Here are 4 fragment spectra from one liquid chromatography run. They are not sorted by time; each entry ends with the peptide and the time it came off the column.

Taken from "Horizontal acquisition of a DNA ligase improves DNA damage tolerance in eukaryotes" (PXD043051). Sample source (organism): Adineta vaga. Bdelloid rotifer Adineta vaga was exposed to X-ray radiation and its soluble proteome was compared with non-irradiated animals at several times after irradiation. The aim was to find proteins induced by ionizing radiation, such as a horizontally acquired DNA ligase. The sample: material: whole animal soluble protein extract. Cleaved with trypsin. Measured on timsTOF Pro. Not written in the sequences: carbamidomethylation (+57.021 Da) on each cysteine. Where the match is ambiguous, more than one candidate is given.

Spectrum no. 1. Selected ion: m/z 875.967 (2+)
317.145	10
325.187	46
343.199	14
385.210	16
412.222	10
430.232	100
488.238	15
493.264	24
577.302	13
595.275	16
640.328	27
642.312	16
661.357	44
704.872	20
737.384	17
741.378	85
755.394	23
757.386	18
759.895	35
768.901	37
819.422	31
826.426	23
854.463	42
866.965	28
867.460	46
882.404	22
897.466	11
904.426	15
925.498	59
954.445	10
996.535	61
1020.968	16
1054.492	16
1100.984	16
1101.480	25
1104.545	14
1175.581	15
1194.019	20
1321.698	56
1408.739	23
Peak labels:
mz,ion
317.145,int. TQS
325.187,b3-H2O
343.199,b3
412.222,b4-H2O
430.232,b4
493.264,y5
640.328,y6
642.312,b6
661.357,y13²⁺
704.872,y14²⁺
737.384,b7-H2O
741.378,y7
755.394,b7
759.895,y15-H2O²⁺
768.901,y15²⁺
819.422,y16²⁺
826.426,b8
854.463,y8
866.965,prec-H2O²⁺
867.460,prec-NH3²⁺
897.466,b9
925.498,y9
996.535,y10
1321.698,y13
1408.739,y14
Shortlist:
  ITQSPN[+0.9840]LAAITFTGSTK [98%]
tR = 61.8 min

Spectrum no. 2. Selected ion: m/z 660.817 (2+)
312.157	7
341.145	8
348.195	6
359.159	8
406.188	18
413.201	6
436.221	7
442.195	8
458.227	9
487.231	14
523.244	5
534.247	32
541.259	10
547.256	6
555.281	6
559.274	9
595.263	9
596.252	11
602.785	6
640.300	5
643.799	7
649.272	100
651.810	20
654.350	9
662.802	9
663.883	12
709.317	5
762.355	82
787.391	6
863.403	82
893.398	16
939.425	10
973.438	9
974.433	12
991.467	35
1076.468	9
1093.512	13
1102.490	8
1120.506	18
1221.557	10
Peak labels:
mz,ion
312.157,b3-H2O
341.145,int. TEQ-H2O
359.159,int. TEQ
406.188,y3
458.227,b4
487.231,y8-H2O²⁺
534.247,y4
541.259,b5-H2O
559.274,b5
649.272,y5
651.810,prec-H2O²⁺
654.350,b6-H2O
762.355,y6
787.391,b7
863.403,y7
973.438,y8-H2O
974.433,y8-NH3
991.467,y8
1102.490,y9-H2O
1120.506,y9
1221.557,y10
Shortlist:
  VTEQTIN[+0.9840]QACR [98%]
tR = 18.6 min

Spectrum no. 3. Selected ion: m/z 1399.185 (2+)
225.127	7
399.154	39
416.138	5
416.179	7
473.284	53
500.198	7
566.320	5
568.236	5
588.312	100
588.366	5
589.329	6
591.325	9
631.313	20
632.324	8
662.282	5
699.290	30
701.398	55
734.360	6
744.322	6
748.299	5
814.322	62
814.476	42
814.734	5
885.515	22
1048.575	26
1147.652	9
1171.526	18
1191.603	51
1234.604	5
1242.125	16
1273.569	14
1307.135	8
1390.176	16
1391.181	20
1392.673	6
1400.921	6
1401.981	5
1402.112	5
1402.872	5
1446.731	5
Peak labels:
mz,ion
399.154,b4-NH3
416.179,b4
473.284,y4
588.312,y5
699.290,b7
701.398,y6
814.322,b8
814.476,y7
885.515,y8
1048.575,y9
1147.652,y10
1171.526,b11
1191.603,y21²⁺
1242.125,y22²⁺
1390.176,prec-H2O²⁺
Shortlist:
  GQETPGEDPFLTSQYVYALIN[+0.9840]GLQR [99%]
tR = 94.5 min

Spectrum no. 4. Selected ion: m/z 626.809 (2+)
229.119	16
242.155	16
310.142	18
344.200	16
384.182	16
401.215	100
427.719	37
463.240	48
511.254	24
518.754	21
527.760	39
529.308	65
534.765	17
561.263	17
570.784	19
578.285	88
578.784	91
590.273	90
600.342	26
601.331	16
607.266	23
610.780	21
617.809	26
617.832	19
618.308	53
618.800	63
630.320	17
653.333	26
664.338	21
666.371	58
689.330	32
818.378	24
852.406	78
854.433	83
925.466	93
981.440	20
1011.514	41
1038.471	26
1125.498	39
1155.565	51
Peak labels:
mz,ion
310.142,b3-H2O
401.215,y3
427.719,y7²⁺
463.240,y8²⁺
518.754,y9-H2O²⁺
527.760,y9²⁺
529.308,y4
578.285,y10²⁺
578.784,y10²⁺ iso1
617.809,prec-H2O²⁺
666.371,y5
852.406,b8
854.433,y7
925.466,y8
1155.565,y10
Shortlist:
  PTEAGMHKPER [99%]
tR = 12.3 min